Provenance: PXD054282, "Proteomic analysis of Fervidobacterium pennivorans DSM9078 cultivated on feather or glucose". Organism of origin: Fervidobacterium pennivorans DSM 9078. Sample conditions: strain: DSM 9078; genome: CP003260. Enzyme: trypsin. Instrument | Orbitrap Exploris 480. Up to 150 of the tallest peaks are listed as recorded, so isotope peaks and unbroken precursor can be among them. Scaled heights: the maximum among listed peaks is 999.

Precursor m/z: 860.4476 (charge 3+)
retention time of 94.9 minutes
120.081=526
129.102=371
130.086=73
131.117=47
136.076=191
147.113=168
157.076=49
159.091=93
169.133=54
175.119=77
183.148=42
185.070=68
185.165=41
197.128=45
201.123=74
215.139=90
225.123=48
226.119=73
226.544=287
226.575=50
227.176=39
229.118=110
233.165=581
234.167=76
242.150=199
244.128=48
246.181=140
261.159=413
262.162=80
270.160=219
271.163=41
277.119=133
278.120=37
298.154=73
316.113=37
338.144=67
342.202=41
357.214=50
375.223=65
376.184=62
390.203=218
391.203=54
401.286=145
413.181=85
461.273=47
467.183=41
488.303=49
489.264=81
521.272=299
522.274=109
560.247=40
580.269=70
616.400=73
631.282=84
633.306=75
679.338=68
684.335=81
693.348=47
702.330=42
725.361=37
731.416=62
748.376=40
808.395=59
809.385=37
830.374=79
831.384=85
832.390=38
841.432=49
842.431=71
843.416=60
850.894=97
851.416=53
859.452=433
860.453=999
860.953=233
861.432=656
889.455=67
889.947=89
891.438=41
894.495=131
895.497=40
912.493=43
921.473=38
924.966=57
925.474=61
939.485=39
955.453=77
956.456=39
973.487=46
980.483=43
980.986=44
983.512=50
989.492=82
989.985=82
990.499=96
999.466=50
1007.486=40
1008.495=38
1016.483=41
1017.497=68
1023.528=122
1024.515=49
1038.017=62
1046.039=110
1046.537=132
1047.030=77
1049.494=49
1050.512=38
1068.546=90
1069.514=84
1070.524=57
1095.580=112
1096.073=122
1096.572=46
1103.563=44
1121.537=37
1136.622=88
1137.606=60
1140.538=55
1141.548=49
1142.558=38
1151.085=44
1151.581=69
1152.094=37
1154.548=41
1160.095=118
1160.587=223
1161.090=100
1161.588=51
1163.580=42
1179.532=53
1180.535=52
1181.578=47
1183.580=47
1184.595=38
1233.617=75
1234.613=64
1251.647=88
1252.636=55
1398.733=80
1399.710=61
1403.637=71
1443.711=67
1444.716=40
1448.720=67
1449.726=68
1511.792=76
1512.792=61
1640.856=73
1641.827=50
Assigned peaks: 147.113 = y1; 246.181 = y2; 375.223 = y3; 488.303 = y4; 616.400 = y5; 731.416 = y6; 894.495 = y7; 1023.528 = y8; 1136.622 = y9; 1251.647 = y10; 1398.733 = y11; 1511.792 = y12; 1640.856 = y13; 889.455 = y14^2; 989.492 = y16^2; 1046.039 = y17^2; 1095.580 = y18^2; 1160.095 = y19^2; 1233.617 = y20^2; 261.159 = b2; 390.203 = b3; 489.264 = b4; 939.485 = b8; 1068.546 = b9; 1443.711 = b12; 843.416 = b14^2; 924.966 = b15^2; 129.102 = y1-18; 130.086 = y1-17; 357.214 = y3-18; 980.483 = y16-18^2; 1151.085 = y19-18^2; 1151.581 = y19-17^2; 921.473 = b8-18; 1050.512 = b9-18; 1038.017 = b17-17^2; 233.165 = a2; 461.273 = a4; 860.453 = prec^3; 201.123 = int. EV-28; 229.118 = int. EV; 244.128 = int. DK; 277.119 = int. FE; 338.144 = int. EAH; 342.202 = int. EVI; 376.184 = int. FEV; 120.081 = F immonium; 136.076 = Y immonium; 234.167 = a2 M+1; 262.162 = b2 M+1; 278.120 = int. FE M+1; 391.203 = b3 M+1; 895.497 = y7 M+1; 925.474 = b15^2 M+1; 980.986 = y16-18^2 M+1; 989.985 = y16^2 M+1; 1046.537 = y17^2 M+1; 1047.030 = y17^2 M+2; 1096.073 = y18^2 M+1; 1096.572 = y18^2 M+2; 1160.587 = y19^2 M+1; 1161.090 = y19^2 M+2; 1161.588 = y19^2 M+3; 1444.716 = b12 M+1; 1512.792 = y12 M+1
Likeliest peptide: LFEVIEAHELFDLEYDKIEVK
Chance of being right: 99%
Elemental formula: C121H183N25O37; Precursor mass error: +0.1 ppm; Matched intensity: 53%; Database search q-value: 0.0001; Taxon: Fervidobacterium pennivorans; Order not fixed by the main ion series: E6-A7